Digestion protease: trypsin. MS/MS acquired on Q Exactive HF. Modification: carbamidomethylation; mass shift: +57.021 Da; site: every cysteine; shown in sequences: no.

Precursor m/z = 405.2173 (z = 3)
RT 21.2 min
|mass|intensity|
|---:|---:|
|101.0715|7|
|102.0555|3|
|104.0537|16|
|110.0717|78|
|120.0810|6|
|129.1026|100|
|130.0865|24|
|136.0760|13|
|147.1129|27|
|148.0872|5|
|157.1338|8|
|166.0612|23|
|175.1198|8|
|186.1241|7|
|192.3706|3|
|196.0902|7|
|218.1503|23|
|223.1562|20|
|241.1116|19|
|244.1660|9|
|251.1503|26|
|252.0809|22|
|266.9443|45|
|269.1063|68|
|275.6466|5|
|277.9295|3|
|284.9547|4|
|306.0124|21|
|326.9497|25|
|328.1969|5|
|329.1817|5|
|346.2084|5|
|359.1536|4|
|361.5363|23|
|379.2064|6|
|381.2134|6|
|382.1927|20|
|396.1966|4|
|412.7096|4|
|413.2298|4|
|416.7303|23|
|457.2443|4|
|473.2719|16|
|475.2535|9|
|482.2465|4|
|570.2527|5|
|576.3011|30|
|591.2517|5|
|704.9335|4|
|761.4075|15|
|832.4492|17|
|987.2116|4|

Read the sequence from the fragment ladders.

Precursor: m/z 405.2173; charge: 3+; neutral mass: 1212.630 Da.

y series (read from the C-terminus; start 19.018, water plus a proton):
y1 147.1129: +128.0951 = K
y2 218.1503: +71.0374 = A
y3 346.2084: +128.0581 = Q
y4 475.2535: +129.0451 = E
y5 576.3011: +101.0476 = T
y7 761.4075: +185.1064 = a gap, perhaps G + K
y8 832.4492: +71.0417 = A
From the final y ion to the full peptide (MH+): 381.19 = a gap that this step does not resolve

b series, read from the N-terminus, starting from a proton (1.007):
b2 269.1063: +268.0990 = a gap, perhaps H + M
b3 382.1927: +113.0864 = L/I

That gives (268.0990 Da)LA(185.1064 Da)TEQAK; these steps do not settle the rest. Any L could be I.

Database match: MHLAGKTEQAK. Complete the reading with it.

268.0990 Da is MH, whose residues add up to 268.099.
185.1064 Da is GK, whose residues add up to 185.116.
The whole peptide comes to 1212.628 Da, against 1212.630 measured.

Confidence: firm
Matched peaks: 147.1129 is y1, 218.1503 is y2, 346.2084 is y3, 475.2535 is y4, 576.3011 is y5, 761.4075 is y7, 381.2134 is y7^2+, 832.4492 is y8, 416.7303 is y8^2+, 473.2719 is y9^2+, 361.5363 is y10^3+, 269.1063 is b2, 382.1927 is b3, 129.1026 is y1-H2O, 130.0865 is y1-NH3, 328.1969 is y3-H2O, 329.1817 is y3-NH3, 457.2443 is y4-H2O, 241.1116 is a2, 186.1241 is int(GK), 223.1562 is int(HL-CO), 251.1503 is int(HL), 359.1536 is int(TEQ), 379.2064 is int(HLAG), 101.0715 is Q immonium, 102.0555 is E immonium, 104.0537 is M immonium, 110.0717 is H immonium